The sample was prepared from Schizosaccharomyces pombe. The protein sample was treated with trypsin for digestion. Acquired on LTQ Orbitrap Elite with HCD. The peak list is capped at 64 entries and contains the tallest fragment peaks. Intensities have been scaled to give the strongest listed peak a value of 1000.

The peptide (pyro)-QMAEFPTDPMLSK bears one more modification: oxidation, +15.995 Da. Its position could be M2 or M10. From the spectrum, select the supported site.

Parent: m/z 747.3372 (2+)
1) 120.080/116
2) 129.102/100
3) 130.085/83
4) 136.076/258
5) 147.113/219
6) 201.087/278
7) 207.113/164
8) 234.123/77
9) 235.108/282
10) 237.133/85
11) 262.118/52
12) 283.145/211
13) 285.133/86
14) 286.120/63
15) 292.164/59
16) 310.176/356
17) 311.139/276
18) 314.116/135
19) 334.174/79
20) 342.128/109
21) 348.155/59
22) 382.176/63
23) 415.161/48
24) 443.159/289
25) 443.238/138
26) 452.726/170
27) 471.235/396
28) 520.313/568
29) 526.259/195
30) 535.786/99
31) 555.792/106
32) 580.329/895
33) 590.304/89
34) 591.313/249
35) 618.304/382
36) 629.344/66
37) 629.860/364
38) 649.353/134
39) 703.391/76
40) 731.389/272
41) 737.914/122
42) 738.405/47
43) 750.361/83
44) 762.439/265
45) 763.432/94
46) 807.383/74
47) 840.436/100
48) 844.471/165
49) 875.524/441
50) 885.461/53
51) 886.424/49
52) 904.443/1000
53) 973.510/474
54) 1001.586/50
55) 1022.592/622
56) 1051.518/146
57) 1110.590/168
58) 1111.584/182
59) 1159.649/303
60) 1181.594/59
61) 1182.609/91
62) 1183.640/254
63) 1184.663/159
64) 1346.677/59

Modification site M10, peptide (pyro)-QMAEFPTDPM(ox)LSK. There is a fit between b4 at 443.159, y5 at 591.313 and y8 at 904.443 and M10, and none between b4 at 443.159, y5 at 591.313 and y8 at 904.443 and M2.

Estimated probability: 0.99
Peak identities: imm(F) 120.080 | y1-H2O 129.102 | y1-NH3 130.085 | y1 147.113 | a3 286.120 | b3 314.116 | AEF internal 348.155 | a4 415.161 | b4 443.159 | y8^2+ 452.726 | y9^2+ 526.259 | y5 591.313 | y7 807.383 | y8-H2O 886.424 | y8 904.443 | y9 1051.518